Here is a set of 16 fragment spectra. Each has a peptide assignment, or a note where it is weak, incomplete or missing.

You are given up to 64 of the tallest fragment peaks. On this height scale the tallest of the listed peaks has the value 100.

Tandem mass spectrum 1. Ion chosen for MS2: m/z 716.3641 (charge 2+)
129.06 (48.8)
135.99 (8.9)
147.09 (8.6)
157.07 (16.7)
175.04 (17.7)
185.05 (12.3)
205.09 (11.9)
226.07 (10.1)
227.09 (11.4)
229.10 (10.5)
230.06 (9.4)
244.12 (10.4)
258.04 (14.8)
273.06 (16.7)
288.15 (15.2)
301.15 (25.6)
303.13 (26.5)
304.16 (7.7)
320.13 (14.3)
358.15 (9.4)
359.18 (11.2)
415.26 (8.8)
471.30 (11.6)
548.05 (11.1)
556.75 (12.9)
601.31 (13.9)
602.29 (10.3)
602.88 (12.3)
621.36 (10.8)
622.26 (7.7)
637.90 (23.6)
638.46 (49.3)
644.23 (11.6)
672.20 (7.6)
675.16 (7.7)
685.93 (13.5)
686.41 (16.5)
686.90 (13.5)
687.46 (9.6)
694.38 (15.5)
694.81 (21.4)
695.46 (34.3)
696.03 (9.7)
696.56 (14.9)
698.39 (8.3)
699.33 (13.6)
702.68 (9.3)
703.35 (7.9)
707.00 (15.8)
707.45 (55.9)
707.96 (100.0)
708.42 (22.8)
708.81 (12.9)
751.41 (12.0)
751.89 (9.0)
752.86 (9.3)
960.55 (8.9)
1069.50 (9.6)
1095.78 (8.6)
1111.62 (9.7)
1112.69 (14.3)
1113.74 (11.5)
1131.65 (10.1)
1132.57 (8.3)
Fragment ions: parent-H2O^2 = 707.45; b2 = 301.15; a2 = 273.06; b7 = 686.41; y3 = 320.13; b11 = 1112.69; a6 = 601.31; b11 iso1 = 1113.74; y12 = 1131.65; b3 = 358.15; imm Y = 135.99; b4 = 415.26; y12 iso1 = 1132.57; b13^2 = 672.20
Potential peptides: {"HYGGLTGLNKAETA": "98%"}
Residues the ladder does not order: H1-Y2, L5-G7, L8-A11, E12-T13

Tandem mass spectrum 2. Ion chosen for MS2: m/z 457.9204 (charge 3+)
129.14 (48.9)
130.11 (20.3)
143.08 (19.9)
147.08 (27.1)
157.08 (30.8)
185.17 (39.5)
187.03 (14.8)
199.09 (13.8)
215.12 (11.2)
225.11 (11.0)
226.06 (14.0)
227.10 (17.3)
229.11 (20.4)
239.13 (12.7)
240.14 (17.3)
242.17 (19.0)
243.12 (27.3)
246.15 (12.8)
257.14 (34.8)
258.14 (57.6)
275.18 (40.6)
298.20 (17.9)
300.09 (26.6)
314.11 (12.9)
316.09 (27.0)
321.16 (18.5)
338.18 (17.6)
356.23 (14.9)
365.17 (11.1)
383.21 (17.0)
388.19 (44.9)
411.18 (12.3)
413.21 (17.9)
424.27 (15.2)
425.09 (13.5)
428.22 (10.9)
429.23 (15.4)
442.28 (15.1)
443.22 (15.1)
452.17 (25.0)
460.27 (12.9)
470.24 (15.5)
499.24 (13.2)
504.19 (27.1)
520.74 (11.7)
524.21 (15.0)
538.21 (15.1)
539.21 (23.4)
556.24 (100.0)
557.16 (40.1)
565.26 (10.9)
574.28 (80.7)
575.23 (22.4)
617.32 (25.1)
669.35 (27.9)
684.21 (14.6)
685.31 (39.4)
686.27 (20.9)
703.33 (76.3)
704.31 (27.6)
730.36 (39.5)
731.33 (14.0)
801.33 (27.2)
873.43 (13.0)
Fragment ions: b5 = 556.24; y5 = 574.28; y6 = 703.33; y2-NH3 = 258.14; y1-H2O = 129.14; y3 = 388.19; y2 = 275.18; b5 iso1 = 557.16; y2-H2O = 257.14; b6 = 669.35; y6 iso1 = 704.31; b2 = 243.12; y1 = 147.08; parent-H2O^3 = 452.17; b5-NH3 = 539.21; y5 iso1 = 575.23; b3-H2O = 338.18; y4-NH3 = 442.28; b3 = 356.23; b2-NH3 = 226.06; b4 = 499.24; y8 = 873.43; a2 = 215.12; b2-H2O = 225.11; y10^2 = 565.26
Potential peptides: {"NKLE(me)GLEDALQK": "90%"}
Residues the ladder does not order: N1-K2, D8-A9

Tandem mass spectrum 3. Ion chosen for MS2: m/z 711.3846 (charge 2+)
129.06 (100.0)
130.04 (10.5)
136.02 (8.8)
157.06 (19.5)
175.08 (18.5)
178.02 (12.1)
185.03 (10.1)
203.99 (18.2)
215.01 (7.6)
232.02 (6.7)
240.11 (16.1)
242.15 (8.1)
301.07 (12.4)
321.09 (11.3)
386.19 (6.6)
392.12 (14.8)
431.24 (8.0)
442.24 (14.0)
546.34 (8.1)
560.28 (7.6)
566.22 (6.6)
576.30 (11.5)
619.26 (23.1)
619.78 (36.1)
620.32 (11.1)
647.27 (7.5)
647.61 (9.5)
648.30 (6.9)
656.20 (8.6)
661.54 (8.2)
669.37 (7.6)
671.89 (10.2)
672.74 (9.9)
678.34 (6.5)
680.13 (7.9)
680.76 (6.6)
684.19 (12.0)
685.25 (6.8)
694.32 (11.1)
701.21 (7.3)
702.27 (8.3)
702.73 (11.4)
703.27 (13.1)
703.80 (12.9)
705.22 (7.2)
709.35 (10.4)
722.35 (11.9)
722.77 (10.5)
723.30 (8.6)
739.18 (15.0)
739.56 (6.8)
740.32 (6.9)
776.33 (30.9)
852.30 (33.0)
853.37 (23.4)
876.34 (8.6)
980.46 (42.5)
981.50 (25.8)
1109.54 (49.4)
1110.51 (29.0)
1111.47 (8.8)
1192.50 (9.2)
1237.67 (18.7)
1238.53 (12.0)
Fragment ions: y8 = 1109.54; y7 = 980.46; y9^2 = 619.78; y6 = 852.30; y8 iso1 = 1110.51; y7 iso1 = 981.50; y6 iso1 = 853.37; a2 or y1-H2O = 157.06; y9 = 1237.67; y1 = 175.08; b4 = 442.24; y2-NH3 = 301.07; y9 iso1 = 1238.53; b2 = 185.03; imm Y = 136.02; y5 = 723.30; parent-H2O^2 = 702.27; y3 = 431.24; y4 = 560.28; y5-H2O = 705.22
Potential peptides: {"AIKEKEYEIE(me)R": "80%"}

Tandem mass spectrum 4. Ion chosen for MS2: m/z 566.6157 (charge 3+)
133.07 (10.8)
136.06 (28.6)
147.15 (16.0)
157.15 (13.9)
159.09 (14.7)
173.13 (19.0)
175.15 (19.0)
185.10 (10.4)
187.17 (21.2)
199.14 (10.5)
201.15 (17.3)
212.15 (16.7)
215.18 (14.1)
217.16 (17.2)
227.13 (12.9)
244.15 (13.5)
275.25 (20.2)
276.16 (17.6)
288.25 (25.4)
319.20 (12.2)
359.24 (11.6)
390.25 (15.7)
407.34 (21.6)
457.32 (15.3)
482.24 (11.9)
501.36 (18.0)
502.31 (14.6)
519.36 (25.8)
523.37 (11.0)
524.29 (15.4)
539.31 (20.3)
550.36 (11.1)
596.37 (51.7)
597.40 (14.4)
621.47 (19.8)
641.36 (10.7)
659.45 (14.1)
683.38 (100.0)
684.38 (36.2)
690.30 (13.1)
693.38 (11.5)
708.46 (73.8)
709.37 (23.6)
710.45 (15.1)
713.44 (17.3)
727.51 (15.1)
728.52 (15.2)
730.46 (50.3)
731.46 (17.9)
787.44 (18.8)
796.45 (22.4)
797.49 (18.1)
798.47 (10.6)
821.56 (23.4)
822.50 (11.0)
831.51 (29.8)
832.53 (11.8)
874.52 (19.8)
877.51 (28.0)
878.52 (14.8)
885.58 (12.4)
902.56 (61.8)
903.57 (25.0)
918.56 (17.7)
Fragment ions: y7 = 683.38; b10 = 902.56; y6 = 596.37; y7 iso1 = 684.38; b9 = 831.51; imm Y = 136.06; b10 iso1 = 903.57; y8 = 796.45; y5 = 539.31; y1 = 175.15; b8 = 728.52; y6 iso1 = 597.40; y1-H2O = 157.15; b15^2 = 690.30; y3 = 319.20; y4 = 482.24; b9 iso1 = 832.53; b7 = 641.36
Potential peptides: {"RISIGGGSCAISGGYGSR": "99%"}
Residues the ladder does not order: R1-G7, G16-S17

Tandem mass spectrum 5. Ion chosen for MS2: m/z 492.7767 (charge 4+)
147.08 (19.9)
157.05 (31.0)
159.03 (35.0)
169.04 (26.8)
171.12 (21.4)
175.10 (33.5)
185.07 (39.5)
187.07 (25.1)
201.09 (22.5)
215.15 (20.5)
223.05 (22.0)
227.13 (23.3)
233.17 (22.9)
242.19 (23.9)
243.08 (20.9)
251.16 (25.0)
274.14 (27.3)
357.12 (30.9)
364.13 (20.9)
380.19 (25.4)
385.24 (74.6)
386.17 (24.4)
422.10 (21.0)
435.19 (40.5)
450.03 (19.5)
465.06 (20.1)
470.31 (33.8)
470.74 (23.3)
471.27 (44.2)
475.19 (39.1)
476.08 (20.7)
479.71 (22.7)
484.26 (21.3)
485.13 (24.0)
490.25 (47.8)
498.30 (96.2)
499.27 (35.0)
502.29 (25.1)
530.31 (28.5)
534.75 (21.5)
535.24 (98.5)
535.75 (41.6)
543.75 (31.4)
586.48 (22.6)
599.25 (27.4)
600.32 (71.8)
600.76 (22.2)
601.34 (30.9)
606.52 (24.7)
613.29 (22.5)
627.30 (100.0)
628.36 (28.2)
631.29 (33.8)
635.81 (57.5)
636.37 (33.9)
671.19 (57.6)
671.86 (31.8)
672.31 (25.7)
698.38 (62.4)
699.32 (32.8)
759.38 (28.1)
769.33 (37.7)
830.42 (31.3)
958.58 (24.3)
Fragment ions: b5 = 627.30; b4 = 498.30; b3 or b7^2 = 385.24; y10^2 = 600.32; b6 = 698.38; y12^2 = 671.19; y11^2 = 635.81; b7 = 769.33; b4 iso1 = 499.27; y5 = 631.29; y1 = 175.10; b6 iso1 = 699.32; y9^2 = 543.75; y7 = 830.42; y1-H2O = 157.05; a3 = 357.12; b5 iso1 = 628.36; y6 = 759.38; y6^2 = 380.19; y4 = 502.29; y8 = 958.58; y8-H2O^2 = 470.74; y8^2 = 479.71; y5-H2O = 613.29; y4-H2O = 484.26
Potential peptides: {"RVELEAALQQAKEE(me)LAR": "60%", "RVELEAALQQAKE(me)ELAR": "15%", "RVELEAALQQAKEELAR(me)": "5%"}
These differ only in where the modification sits.

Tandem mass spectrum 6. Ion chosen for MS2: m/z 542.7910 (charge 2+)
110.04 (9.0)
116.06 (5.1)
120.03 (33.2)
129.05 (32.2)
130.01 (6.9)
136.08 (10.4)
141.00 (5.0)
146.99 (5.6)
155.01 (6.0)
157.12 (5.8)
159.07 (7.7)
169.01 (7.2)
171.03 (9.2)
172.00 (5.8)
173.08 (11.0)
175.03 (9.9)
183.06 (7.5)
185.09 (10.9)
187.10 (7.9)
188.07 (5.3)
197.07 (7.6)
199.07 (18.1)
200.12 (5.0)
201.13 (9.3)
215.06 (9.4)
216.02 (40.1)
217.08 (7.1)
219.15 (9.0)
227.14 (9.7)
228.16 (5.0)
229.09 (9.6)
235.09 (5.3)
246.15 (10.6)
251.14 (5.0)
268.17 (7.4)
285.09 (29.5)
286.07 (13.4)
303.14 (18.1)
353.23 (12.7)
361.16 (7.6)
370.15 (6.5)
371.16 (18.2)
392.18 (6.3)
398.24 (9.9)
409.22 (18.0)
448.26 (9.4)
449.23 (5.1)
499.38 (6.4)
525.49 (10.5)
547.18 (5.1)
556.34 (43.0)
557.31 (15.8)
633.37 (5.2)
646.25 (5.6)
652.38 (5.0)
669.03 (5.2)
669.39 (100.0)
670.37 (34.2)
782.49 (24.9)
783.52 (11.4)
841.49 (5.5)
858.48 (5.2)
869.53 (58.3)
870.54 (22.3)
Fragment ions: y5 = 669.39; y7 = 869.53; y4 = 556.34; b2 = 216.02; y5 iso1 = 670.37; imm F = 120.03; b3-H2O = 285.09; y6 = 782.49; y7 iso1 = 870.54; b2-NH3 = 199.07; b3 = 303.14; y3 = 409.22; y4 iso1 = 557.31; y6 iso1 = 783.52; y2 = 246.15; imm Y = 136.08; b4-H2O = 398.24; y2-NH3 = 229.09; y3-NH3 = 392.18; y5-NH3 = 652.38
Potential peptides: {"TNSILFYGR(me)": "80%"}

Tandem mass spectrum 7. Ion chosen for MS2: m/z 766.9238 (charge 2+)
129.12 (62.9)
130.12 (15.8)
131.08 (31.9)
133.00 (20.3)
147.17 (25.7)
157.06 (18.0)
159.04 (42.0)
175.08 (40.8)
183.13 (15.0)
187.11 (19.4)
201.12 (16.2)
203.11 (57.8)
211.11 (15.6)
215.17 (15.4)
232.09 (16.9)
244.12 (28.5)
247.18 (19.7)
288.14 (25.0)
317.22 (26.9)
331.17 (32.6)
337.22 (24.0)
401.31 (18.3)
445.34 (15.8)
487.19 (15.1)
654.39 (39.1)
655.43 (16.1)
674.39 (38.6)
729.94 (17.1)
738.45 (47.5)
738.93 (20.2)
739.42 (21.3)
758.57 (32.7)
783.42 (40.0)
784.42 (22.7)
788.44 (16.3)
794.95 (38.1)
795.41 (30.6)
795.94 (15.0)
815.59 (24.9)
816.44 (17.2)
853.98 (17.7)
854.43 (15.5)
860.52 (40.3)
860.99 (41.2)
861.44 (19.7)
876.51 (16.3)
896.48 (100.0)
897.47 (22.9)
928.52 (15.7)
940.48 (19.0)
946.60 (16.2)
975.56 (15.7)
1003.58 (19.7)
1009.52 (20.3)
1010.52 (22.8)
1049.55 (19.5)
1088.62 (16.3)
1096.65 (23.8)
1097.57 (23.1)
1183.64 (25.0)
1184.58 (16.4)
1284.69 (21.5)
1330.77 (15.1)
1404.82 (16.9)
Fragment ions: y1-H2O = 129.12; y12^2 = 674.39; y3 = 317.22; y1 = 147.17; y7 = 815.59; y13 = 1404.82; b10 = 1088.62; y4 = 445.34; y8 = 928.52; b9 = 975.56; a3 = 215.17; y12-NH3 = 1330.77
Potential peptides: {"KGGSFQLNE(me)LQGLK": "35%"}

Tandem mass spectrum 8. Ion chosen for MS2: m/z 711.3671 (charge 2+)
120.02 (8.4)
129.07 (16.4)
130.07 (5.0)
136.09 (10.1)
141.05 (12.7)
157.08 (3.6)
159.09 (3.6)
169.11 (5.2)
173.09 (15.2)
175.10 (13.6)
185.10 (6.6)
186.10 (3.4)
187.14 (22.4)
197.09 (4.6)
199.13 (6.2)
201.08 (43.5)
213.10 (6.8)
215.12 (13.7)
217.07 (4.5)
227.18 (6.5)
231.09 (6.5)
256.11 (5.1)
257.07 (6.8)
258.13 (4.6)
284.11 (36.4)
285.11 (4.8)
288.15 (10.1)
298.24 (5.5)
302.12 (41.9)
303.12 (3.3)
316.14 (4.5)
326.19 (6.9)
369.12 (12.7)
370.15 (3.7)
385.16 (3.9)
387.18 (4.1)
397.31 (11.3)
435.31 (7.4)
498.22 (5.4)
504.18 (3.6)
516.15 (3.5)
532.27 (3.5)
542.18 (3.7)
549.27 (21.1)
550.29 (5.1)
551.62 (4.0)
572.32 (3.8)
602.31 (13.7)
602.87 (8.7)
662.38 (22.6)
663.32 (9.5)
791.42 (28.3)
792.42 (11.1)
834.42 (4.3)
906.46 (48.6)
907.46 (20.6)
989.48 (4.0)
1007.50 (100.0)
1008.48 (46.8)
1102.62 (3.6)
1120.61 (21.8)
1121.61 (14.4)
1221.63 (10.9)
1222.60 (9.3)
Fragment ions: -
Potential peptides: no peptide assigned

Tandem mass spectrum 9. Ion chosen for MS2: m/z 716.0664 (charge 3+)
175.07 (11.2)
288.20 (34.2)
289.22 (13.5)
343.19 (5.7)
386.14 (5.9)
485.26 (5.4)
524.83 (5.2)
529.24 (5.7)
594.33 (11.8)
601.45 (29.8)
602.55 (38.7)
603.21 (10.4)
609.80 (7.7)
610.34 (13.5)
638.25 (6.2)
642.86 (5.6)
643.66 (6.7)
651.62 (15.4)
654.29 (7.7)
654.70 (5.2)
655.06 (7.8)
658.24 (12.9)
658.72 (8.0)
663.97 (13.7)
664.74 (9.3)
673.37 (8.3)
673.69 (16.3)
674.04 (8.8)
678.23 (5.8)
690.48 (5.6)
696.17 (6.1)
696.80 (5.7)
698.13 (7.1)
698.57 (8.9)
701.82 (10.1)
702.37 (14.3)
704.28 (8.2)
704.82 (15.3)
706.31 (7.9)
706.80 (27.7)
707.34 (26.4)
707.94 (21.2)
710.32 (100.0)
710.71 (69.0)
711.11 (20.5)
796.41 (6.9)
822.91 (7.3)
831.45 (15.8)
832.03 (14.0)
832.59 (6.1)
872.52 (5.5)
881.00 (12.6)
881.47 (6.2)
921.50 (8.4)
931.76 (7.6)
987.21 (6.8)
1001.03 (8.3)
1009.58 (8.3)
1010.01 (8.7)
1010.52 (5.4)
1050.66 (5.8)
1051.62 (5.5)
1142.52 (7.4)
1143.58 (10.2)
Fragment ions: -
Potential peptides: not identified

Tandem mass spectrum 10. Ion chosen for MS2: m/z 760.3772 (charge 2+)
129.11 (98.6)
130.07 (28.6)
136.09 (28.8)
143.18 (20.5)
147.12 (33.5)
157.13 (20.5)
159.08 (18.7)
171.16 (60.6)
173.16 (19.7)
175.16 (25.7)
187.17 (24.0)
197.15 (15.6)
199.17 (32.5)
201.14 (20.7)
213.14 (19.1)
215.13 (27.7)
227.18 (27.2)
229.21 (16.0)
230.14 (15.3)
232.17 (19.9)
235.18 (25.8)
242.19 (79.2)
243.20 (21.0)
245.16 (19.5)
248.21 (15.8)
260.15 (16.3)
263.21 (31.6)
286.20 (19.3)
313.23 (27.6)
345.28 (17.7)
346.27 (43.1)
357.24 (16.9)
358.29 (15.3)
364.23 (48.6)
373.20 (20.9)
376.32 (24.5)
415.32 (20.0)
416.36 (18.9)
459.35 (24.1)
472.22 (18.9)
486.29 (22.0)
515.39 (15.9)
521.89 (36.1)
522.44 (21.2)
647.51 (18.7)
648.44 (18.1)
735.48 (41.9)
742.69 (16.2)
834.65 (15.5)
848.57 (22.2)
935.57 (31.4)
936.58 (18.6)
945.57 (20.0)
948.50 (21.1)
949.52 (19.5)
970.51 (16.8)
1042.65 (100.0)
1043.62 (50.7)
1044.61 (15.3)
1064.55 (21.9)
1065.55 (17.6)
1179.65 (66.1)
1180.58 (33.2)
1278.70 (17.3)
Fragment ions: y1-H2O = 129.11; b3 = 242.19; y10 = 1179.65; b2 = 171.16; y6 = 735.48; y1 = 147.12; y10 iso1 = 1180.58; y8 = 935.57; a4 = 313.23; y3 = 376.32; y7 = 848.57; y9 = 1064.55; a2 = 143.18; y8 iso1 = 936.58; y5 = 648.44; y9 iso1 = 1065.55; y11 = 1278.70
Potential peptides: {"LGAVDESLSEE(me)TQK": "45%", "LGAVDESLSE(me)ETQK": "40%"}
These differ only in where the modification sits.

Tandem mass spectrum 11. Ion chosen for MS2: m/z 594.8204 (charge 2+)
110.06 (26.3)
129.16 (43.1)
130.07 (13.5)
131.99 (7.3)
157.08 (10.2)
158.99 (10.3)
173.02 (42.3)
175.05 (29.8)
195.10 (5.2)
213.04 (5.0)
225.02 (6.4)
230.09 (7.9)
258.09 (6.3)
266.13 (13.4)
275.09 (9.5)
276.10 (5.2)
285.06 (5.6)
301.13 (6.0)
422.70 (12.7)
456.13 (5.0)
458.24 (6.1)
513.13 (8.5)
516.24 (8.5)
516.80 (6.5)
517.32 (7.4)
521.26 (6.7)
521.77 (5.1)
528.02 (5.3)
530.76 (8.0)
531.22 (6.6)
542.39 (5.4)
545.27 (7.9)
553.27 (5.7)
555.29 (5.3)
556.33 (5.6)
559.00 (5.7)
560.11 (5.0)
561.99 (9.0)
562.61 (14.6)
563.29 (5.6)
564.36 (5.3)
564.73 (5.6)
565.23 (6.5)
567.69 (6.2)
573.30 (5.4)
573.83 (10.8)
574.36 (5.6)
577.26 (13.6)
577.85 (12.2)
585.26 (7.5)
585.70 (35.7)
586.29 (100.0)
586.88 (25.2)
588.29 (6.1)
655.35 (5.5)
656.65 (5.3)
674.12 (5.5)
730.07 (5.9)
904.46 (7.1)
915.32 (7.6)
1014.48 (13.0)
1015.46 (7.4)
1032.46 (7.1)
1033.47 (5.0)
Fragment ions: -
Potential peptides: no peptide assigned

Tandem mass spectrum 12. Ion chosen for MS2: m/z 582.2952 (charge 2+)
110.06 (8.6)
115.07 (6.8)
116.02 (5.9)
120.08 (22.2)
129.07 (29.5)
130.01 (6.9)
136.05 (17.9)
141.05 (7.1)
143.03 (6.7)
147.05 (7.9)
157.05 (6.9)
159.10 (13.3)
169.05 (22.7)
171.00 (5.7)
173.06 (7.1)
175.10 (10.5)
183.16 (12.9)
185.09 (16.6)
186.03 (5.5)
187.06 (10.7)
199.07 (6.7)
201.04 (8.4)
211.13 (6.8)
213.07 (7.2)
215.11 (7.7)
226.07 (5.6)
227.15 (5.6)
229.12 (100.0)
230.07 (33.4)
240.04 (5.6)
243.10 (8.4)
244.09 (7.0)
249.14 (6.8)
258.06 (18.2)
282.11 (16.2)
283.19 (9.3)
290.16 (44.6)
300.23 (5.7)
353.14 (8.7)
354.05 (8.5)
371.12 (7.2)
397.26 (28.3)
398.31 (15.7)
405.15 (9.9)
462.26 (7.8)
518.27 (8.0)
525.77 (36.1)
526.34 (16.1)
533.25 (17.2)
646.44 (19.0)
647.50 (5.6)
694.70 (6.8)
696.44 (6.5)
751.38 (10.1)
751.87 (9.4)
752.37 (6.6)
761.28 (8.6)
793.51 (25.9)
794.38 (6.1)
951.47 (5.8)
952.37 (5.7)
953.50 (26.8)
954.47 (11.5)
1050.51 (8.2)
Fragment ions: y9^2 = 525.77; y7^2 = 397.26; y8 = 953.50; y7 = 793.51; imm F = 120.08; y6 = 646.44; y5 = 533.25; a2 = 183.16; y8 iso1 = 954.47; y1 = 175.10; y3 = 405.15; b3-H2O = 353.14; y9 = 1050.51; b4 = 518.27; y4 = 462.26; b3 = 371.12; y1-H2O = 157.05; b2 = 211.13; y7 iso1 = 794.38; y6 iso1 = 647.50
Potential peptides: {"IPC(cam)FLAGD(me)TR": "50%", "IPC(cam)FLAGDTR(me)": "30%"}
These differ only in where the modification sits.

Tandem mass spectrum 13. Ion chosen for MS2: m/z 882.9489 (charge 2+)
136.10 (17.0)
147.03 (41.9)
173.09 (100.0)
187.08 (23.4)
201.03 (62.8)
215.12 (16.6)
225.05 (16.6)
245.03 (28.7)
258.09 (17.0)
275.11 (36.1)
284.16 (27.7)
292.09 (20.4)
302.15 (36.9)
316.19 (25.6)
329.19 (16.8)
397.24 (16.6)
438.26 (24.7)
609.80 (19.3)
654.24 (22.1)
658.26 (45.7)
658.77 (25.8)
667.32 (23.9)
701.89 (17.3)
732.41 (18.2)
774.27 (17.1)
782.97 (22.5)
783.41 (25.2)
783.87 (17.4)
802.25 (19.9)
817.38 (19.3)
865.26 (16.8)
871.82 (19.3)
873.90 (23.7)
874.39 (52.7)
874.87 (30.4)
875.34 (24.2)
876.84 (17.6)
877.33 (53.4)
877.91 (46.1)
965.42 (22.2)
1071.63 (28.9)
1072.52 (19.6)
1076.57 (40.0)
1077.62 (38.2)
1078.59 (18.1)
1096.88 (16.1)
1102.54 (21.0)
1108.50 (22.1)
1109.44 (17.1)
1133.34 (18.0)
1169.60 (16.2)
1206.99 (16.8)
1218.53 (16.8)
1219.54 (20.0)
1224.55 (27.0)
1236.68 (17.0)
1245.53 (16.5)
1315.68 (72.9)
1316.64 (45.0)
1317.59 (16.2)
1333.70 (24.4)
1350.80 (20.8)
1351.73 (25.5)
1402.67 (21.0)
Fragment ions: a2 = 173.09; b2 = 201.03; y1 = 147.03; y9 = 1076.57; b3 = 302.15; y2 = 275.11; parent-NH3^2 = 874.87; b3-H2O = 284.16; parent-H2O^2 = 873.90; y13^2 = 782.97; b12-NH3 = 1402.67; y10-NH3 = 1219.54; y12^2 = 732.41; y10 = 1236.68; y2-NH3 = 258.09; y3-NH3 = 329.19; y10-H2O = 1218.53; b4-H2O = 397.24
Potential peptides: {"TVTINC(cam)PFKTE(me)NAQK": "65%", "TVTINC(cam)PFK(me)TENAQK": "15%"}
These differ only in where the modification sits.

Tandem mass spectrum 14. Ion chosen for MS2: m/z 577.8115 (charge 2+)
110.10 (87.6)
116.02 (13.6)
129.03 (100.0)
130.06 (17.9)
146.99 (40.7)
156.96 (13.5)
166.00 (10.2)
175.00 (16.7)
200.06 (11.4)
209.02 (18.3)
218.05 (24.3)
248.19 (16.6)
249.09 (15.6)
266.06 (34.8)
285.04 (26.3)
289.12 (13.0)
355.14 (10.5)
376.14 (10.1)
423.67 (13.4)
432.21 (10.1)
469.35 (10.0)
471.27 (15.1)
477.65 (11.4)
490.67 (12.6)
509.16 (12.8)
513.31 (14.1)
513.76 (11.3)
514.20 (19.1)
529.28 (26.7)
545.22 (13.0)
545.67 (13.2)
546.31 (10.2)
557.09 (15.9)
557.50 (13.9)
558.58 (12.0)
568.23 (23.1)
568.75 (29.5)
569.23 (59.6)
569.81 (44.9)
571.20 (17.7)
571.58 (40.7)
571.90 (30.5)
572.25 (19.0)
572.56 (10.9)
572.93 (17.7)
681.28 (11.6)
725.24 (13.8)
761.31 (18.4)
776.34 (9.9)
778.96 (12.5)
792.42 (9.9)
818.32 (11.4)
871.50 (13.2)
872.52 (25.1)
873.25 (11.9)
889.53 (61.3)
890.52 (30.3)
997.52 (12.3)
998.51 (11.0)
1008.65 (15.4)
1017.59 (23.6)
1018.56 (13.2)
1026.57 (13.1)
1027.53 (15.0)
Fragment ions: y1-H2O = 129.03; y8 = 889.53; y1 = 146.99; b2 = 266.06; y8 iso1 = 890.52; parent-H2O^2 = 568.75; y2 = 218.05; y9 = 1017.59; y7 = 761.31; y9 iso1 = 1018.56; y3 = 289.12; y9^2 = 509.16; y2-H2O = 200.06; b3-H2O = 376.14; y4 = 432.21
Potential peptides: {"HKQSLEE(me)AAK": "80%", "HKQSLE(me)EAAK": "5%"}
These differ only in where the modification sits.

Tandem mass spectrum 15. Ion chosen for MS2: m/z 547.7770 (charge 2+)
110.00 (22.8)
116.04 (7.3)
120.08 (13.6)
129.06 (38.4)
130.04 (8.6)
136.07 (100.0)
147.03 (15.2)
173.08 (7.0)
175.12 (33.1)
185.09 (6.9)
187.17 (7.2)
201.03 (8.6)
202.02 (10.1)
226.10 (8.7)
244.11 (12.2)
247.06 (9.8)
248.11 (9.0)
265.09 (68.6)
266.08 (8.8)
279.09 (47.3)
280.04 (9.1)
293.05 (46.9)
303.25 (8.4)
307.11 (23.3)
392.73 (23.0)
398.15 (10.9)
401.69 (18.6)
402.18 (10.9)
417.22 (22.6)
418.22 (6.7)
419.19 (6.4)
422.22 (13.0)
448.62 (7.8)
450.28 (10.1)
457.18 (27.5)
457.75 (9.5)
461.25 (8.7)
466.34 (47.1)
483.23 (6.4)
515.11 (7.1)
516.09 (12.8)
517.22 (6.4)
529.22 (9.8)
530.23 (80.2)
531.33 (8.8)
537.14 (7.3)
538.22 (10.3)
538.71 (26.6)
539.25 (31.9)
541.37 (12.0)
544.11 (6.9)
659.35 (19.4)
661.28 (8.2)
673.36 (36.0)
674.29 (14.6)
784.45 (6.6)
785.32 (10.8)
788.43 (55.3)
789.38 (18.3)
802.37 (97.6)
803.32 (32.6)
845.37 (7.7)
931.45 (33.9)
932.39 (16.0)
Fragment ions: y6 = 802.37; y4 = 530.23; a2 = 265.09; y7^2 = 466.34; b2 = 293.05; y5 = 673.36; y7 = 931.45; y1 = 175.12; y6 iso1 = 803.32; parent-H2O^2 = 538.71; y3 = 417.22; y6^2 = 401.69; y7 iso1 = 932.39; y5 iso1 = 674.29; b3 = 422.22; y4 iso1 = 531.33; y2 = 303.25; a4 = 537.14; y3 iso1 = 418.22; y6-H2O = 784.45
Potential peptides: {"YEEE(me)INKR": "55%", "YEE(me)EINKR": "35%"}
These differ only in where the modification sits.

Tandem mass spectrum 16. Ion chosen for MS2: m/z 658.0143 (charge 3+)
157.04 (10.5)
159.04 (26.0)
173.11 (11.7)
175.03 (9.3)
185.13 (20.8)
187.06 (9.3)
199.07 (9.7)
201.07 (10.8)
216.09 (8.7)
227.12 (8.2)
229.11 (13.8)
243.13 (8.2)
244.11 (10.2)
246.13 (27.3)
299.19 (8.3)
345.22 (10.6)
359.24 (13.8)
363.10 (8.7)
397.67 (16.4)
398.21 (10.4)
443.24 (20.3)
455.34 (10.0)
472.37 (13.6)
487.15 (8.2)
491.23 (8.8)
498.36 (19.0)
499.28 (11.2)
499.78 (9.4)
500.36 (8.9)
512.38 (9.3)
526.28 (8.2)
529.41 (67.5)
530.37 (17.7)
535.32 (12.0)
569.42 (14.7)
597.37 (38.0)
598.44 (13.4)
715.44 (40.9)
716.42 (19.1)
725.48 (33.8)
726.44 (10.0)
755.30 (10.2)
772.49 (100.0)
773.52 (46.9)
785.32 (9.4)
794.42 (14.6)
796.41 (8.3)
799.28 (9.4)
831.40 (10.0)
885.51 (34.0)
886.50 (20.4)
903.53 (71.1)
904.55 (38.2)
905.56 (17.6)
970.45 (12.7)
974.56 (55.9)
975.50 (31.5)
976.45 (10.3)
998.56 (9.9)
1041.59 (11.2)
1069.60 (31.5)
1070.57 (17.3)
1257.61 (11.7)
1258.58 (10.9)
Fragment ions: y7 = 772.49; y8 = 903.53; y5 = 529.41; y9 = 974.56; y7 iso1 = 773.52; y6 = 715.44; y8 iso1 = 904.55; b6 = 597.37; b8 = 885.51; b7 = 725.48; y9 iso1 = 975.50; b10 = 1069.60; y2 = 246.13; imm W = 159.04; b8^2 = 443.24; y6 iso1 = 716.42; b5 = 498.36; y5 iso1 = 530.37; b10 iso1 = 1070.57; a6 = 569.42; y3 = 359.24; y4 = 472.37; b6 iso1 = 598.44; b10^2 = 535.32; b12 = 1257.61; b12 iso1 = 1258.58; b7 iso1 = 726.44; y4-NH3 = 455.34; b9 = 998.56; b9^2 = 499.78; y5-NH3 = 512.38; b6^2 or a3 = 299.19; b10-H2O^2 = 526.28
Potential peptides: {"RLGNGVQC(cam)LAMGWGLLGR(me)": "80%"}

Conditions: The sample under study is from Homo sapiens. Pilot clinical proteomics study testing whether proteins measured in residual ThinPrep cervical cytology samples (notably MCM3 and EVPL) can discriminate women with no lesion (NILM), ASC-US and low-grade lesion or worse (≥LSIL). These runs are the label-free DDA shotgun analyses of individual patient ThinPrep samples, measured in monthly batches on two Orbitrap instruments; targeted PRM was used for quantification. enzyme=trypsin. Fragment m/z values are accurate only to about 0.5.